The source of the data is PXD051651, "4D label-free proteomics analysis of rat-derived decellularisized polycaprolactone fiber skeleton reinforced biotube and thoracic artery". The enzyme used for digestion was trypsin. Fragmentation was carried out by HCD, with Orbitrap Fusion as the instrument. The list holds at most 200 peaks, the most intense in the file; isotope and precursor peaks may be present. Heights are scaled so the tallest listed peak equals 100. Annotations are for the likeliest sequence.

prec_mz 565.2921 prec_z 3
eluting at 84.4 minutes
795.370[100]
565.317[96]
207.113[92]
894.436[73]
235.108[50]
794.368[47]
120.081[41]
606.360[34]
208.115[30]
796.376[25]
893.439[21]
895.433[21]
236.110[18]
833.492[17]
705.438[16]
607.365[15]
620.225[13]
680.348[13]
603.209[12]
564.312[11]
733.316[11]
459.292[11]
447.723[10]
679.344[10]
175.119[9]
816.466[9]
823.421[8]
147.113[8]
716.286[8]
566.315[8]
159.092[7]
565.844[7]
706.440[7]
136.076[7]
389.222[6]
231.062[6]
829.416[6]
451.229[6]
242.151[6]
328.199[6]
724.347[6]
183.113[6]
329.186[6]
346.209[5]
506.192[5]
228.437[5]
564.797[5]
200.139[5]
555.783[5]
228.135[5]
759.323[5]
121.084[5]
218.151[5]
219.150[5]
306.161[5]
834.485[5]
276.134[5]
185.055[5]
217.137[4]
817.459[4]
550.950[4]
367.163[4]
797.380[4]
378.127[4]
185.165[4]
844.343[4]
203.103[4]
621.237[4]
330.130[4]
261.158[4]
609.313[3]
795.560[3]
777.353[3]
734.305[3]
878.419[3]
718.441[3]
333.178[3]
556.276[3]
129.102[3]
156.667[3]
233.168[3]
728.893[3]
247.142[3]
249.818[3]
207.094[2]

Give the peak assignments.
147.113 is y1; 218.151 is y2; 346.209 is y3; 459.292 is y4; 606.360 is y5; 705.438 is y6; 833.492 is y7; 231.062 is b2; 378.127 is b3; 506.192 is b4; 620.225 is b5; 733.316 is b6; 129.102 is y1-H2O; 200.139 is y2-H2O; 328.199 is y3-H2O; 329.186 is y3-NH3; 816.466 is y7-NH3; 603.209 is b5-NH3; 716.286 is b6-NH3; 844.343 is b7-NH3; 389.222 is int(FLQ); 120.081 is Imm-F; 121.084 is Imm-F isotope; 607.365 is y5 isotope; 706.440 is y6 isotope

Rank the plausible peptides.
N[Deamidated]DFQNLQQVFLQAK [strong]

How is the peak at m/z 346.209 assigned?
That's y3 at m/z 346.209, in other words the last 3 residues (QAK), charge 1+.

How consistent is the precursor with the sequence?
The error is +4.3 ppm relative to the theoretical m/z of 565.2897.